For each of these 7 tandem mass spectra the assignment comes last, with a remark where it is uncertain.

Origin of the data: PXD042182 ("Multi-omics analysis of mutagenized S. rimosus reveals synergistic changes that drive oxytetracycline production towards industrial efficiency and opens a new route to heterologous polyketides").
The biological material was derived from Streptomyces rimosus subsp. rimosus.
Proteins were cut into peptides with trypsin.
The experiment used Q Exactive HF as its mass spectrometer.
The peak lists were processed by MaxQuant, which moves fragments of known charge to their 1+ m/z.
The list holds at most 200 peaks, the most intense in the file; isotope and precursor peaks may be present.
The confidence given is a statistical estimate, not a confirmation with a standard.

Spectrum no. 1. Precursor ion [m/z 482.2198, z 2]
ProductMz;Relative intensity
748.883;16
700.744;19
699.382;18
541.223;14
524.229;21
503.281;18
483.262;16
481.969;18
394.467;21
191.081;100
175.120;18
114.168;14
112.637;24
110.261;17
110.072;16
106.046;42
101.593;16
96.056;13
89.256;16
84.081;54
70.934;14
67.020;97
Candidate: not identified

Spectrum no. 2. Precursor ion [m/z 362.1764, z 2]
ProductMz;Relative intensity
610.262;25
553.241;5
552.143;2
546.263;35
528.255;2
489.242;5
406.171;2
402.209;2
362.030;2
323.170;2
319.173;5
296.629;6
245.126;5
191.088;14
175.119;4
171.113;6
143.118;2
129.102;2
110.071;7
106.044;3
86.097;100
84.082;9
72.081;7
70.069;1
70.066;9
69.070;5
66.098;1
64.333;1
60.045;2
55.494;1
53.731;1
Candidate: IGSM[+15.9949]GSR (prob. 0.65); else anything else (prob. 0.35)
What each peak is: imm. S at 60.05 | imm. L/I at 86.10 | a2 at 143.12 | b2 at 171.11 | y1 at 175.12 | y2-NH3 at 245.13 | y6-H2O++ at 296.63 | y3 at 319.17 | y4-CH4SO at 402.21 | y5-CH4SO at 489.24 | y6-CH4SO at 546.26 | y5 at 553.24 | y6 at 610.26

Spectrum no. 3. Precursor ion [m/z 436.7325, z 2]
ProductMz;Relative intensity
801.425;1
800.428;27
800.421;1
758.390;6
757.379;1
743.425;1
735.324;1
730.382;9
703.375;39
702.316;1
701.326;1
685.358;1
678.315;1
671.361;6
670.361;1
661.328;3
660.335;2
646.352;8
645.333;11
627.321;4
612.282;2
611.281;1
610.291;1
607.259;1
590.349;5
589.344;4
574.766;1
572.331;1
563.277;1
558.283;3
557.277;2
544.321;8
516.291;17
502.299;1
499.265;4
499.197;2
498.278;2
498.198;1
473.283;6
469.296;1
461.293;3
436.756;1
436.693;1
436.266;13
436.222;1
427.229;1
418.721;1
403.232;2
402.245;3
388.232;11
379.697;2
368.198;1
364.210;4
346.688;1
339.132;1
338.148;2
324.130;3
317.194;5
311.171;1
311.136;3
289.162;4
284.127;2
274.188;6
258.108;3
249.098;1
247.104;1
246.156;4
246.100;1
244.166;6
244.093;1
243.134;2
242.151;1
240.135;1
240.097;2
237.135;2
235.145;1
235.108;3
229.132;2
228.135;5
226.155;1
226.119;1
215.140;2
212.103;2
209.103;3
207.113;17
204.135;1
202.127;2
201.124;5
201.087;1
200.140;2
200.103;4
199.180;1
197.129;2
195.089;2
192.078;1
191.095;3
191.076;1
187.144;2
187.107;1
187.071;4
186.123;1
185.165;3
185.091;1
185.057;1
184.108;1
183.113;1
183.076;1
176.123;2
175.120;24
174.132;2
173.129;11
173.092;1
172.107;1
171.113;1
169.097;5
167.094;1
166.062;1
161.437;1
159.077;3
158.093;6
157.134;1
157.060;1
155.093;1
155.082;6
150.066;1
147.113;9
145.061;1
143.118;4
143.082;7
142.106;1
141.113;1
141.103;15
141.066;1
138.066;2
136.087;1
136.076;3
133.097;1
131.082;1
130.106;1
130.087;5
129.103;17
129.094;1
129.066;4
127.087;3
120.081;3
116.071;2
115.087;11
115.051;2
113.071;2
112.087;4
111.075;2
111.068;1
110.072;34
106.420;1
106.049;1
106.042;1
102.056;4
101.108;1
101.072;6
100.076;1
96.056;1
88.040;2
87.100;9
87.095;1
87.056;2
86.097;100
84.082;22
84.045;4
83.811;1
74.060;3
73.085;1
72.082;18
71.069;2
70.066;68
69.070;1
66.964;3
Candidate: GGLEQAAAR (prob. 0.95)
Calculated monoisotopic mass: 871.4512 Da
Cleavages seen: 7 of 8
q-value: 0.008
Protein's organism: Streptomyces rimosus
What each peak is: imm. E-H2O at 84.05 | imm. L/I at 86.10 | a2 at 87.06 | imm. L/I 13C at 87.10 | imm. Q at 101.07 | imm. E at 102.06 | imm. R-NH3 at 112.09 | b2 at 115.05 | y1-NH3 at 158.09 | y1 at 175.12 | y1 13C at 176.12 | a3 at 200.14 | b3 at 228.14 | y2-NH3 at 229.13 | y2 at 246.16 | y3 at 317.19 | y4 at 388.23 | y5-NH3 at 499.27 | y5 at 516.29 | y6 at 645.33

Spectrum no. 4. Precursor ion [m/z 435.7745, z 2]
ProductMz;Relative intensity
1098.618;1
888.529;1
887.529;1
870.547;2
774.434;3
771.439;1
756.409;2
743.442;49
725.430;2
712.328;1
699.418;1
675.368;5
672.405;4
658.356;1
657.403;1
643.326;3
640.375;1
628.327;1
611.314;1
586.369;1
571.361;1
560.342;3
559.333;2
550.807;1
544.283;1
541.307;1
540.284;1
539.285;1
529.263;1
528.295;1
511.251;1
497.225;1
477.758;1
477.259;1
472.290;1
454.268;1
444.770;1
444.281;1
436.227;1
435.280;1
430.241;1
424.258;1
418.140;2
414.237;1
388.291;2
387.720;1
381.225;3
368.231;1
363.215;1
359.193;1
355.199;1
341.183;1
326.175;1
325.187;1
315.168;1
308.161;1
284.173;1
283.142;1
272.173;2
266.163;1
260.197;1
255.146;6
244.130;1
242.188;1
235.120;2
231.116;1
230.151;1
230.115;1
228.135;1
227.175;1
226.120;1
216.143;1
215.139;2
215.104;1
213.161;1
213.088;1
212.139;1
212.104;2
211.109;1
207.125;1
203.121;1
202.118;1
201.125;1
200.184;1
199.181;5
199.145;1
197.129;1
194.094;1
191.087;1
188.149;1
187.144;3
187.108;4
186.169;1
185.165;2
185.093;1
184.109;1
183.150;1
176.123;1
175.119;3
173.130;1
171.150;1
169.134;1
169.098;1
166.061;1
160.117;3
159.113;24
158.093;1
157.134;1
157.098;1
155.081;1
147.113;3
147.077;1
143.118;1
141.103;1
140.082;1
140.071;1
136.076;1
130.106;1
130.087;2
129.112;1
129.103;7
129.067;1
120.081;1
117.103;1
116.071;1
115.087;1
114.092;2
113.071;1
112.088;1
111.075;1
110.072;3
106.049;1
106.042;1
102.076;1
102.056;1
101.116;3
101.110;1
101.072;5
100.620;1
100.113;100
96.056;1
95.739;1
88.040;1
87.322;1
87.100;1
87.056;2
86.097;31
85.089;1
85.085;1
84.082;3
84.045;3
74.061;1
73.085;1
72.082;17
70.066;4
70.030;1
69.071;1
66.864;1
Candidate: no peptide assigned

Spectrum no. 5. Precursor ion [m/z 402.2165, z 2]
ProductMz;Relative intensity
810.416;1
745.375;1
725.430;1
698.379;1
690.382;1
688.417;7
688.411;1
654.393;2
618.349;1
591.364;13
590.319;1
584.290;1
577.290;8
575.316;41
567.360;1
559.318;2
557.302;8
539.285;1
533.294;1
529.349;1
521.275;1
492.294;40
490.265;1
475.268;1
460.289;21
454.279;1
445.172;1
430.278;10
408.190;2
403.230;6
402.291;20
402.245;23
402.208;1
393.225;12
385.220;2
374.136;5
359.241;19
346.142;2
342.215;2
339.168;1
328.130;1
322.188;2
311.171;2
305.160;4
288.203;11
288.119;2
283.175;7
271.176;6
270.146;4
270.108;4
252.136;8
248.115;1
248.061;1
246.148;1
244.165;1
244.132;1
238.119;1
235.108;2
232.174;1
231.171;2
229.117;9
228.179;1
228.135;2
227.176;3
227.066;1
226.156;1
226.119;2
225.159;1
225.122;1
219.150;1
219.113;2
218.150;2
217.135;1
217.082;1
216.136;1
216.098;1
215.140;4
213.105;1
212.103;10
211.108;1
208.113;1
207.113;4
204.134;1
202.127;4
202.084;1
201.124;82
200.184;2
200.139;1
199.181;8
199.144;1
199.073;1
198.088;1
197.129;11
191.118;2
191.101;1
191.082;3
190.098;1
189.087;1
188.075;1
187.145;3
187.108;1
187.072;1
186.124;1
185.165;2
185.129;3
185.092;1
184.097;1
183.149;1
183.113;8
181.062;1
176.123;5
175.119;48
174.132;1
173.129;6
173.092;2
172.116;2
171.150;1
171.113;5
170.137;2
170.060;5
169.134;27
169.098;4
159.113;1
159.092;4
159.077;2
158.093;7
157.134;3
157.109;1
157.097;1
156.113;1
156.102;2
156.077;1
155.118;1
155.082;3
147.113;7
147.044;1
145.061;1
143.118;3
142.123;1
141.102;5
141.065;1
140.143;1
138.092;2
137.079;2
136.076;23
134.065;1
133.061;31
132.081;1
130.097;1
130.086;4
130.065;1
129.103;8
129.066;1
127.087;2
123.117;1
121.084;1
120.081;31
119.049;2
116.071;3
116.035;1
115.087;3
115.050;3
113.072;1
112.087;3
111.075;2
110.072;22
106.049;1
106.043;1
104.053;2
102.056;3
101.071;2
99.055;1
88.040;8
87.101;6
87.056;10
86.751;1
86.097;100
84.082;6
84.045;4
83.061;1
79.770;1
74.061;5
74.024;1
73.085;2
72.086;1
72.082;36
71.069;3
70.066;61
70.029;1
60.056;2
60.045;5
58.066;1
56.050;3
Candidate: DLDTALR (prob. 0.95)
Calculated monoisotopic mass: 802.4185 Da
Cleavages seen: 5 of 6
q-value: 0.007
Protein's organism: Streptomyces rimosus
What each peak is: imm. T at 74.06 | imm. L/I at 86.10 | imm. L/I 13C at 87.10 | a1 at 88.04 | imm. R-NH3 at 112.09 | y1-H2O at 157.11 | y1-NH3 at 158.09 | y1 at 175.12 | y1 13C at 176.12 | a2 at 201.12 | a2 13C at 202.13 | b2-H2O at 211.11 | b2 at 229.12 | internal DTA-H2O at 270.11 | y2-NH3 at 271.18 | internal DTA at 288.12 | y2 at 288.20 | y3-NH3 at 342.22 | y3 at 359.24 | y4 at 460.29 | y5-H2O at 557.30 | y5 at 575.32

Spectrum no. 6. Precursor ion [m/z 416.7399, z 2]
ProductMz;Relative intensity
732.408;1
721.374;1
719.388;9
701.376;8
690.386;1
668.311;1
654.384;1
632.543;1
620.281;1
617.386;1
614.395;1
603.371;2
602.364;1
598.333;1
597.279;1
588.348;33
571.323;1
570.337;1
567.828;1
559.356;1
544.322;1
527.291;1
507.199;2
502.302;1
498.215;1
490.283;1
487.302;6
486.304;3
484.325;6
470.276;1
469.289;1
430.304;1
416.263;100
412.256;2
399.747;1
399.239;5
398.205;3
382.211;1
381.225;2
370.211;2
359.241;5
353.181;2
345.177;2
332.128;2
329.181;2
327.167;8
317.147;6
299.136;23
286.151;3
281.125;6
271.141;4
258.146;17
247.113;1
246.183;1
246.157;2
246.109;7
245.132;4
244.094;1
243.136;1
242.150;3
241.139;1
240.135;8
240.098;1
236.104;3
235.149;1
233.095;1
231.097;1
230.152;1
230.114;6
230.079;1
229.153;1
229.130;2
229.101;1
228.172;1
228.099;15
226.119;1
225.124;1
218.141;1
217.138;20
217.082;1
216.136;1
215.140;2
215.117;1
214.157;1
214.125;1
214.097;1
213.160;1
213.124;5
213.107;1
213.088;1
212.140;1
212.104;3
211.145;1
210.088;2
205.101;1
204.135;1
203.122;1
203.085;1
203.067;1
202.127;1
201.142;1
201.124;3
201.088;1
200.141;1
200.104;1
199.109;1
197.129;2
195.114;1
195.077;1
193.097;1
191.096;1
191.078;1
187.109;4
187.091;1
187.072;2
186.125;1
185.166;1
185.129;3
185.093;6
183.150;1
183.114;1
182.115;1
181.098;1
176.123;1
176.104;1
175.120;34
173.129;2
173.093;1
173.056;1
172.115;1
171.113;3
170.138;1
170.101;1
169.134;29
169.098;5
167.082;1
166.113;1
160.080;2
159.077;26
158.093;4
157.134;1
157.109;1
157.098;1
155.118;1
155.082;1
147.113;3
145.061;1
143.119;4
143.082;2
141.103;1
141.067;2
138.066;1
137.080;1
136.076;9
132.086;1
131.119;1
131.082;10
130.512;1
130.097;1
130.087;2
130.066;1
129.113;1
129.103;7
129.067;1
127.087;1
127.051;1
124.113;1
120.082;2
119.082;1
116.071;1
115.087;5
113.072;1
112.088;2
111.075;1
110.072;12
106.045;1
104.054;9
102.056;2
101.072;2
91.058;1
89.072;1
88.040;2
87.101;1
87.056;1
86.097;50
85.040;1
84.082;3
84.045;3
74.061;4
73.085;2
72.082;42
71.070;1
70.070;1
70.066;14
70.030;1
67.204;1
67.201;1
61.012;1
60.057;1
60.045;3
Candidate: LMTQLAR (prob. 0.95)
Calculated monoisotopic mass: 831.4637 Da
Cleavages seen: 6 of 6
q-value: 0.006
Protein's organism: Streptomyces rimosus
What each peak is: imm. T at 74.06 | imm. Q-NH3 at 84.05 | imm. L/I at 86.10 | imm. L/I 13C at 87.10 | imm. Q at 101.07 | imm. M at 104.05 | imm. R-NH3 at 112.09 | imm. R at 129.11 | y1-H2O at 157.11 | y1-NH3 at 158.09 | y1 at 175.12 | y1 13C at 176.12 | a2 at 217.14 | a2 13C at 218.14 | y2-NH3 at 229.13 | b2 at 245.13 | y2 at 246.16 | y3 at 359.24 | y4-H2O at 469.29 | y4-NH3 at 470.28 | y4 at 487.30 | y5-H2O at 570.34 | y5-NH3 at 571.32 | y5 at 588.35 | y6-H2O at 701.38 | y6 at 719.39

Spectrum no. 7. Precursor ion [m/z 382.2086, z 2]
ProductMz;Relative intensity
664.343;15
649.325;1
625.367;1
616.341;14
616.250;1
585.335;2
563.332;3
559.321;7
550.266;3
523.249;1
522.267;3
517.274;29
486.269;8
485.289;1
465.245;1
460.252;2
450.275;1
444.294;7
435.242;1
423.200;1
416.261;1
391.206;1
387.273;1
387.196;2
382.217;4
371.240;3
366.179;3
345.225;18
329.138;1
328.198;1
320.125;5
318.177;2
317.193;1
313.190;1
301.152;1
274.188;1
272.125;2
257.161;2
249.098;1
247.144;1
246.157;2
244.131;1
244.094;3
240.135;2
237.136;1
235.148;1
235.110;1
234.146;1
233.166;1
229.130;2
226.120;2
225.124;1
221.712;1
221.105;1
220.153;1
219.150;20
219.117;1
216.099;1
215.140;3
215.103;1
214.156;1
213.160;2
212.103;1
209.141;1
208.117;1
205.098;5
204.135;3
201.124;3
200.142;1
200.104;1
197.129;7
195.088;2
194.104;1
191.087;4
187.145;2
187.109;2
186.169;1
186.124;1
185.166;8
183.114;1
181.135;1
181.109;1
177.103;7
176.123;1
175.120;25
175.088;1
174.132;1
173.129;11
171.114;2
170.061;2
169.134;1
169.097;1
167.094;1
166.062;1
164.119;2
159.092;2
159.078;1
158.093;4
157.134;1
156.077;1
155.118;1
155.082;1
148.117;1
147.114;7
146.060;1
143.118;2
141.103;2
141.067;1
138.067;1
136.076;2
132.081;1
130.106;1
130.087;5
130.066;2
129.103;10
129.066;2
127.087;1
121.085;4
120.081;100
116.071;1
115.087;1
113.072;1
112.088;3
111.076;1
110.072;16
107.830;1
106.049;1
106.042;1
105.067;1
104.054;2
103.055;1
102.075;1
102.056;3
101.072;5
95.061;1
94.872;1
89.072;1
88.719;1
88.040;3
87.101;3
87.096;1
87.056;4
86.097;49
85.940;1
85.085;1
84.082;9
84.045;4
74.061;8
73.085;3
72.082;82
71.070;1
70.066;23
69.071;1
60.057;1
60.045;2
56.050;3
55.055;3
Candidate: FGDVVAR (prob. 0.90)
Calculated monoisotopic mass: 762.4024 Da
Cleavages seen: 6 of 6
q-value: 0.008
Protein's organism: Streptomyces rimosus
What each peak is: imm. V at 72.08 | imm. V 13C at 73.09 | imm. D at 88.04 | imm. R-NH3 at 112.09 | imm. F at 120.08 | imm. F 13C at 121.09 | internal VA-CO at 143.12 | y1-NH3 at 158.09 | internal VA at 171.11 | y1 at 175.12 | y1 13C at 176.12 | a2 at 177.10 | internal DV-CO at 187.11 | b2 at 205.10 | internal DV at 215.10 | y2-NH3 at 229.13 | y2 at 246.16 | internal GDV at 272.13 | b3 at 320.13 | y3-NH3 at 328.20 | y3 at 345.23 | y4 at 444.29 | y5 at 559.32 | y6 at 616.34